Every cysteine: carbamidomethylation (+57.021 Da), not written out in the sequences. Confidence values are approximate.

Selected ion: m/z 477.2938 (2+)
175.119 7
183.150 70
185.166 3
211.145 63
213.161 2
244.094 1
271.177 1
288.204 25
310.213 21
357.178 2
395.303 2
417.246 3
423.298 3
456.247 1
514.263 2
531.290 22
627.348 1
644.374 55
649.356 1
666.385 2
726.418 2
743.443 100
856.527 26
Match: PLVLNEIR (very strong)
Chemical formula: C43H76N12O12; Mass error: +2.6 ppm; Intensity explained: 100%; From protein: 17S U2 SnRNP complex component HTATSF1 (HTATSF1, O43719); Position in protein: 281-288; Protein's organism: Homo sapiens; Order not fixed by the main ion series: none
Fragment ions:
175.119: y1
183.150: a2
185.166: internal LV-28
211.145: b2
213.161: internal LV
244.094: internal NE
271.177: y2-17
288.204: y2
310.213: b3
357.178: internal LNE
395.303: a4
417.246: y3
423.298: b4
456.247: internal VLNE
514.263: y4-17
531.290: y4
627.348: y5-17
644.374: y5
649.356: b6-17
666.385: b6
726.418: y6-17
743.443: y6
856.527: y7

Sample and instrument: The biological material was derived from Homo sapiens. The method of fragmentation was HCD.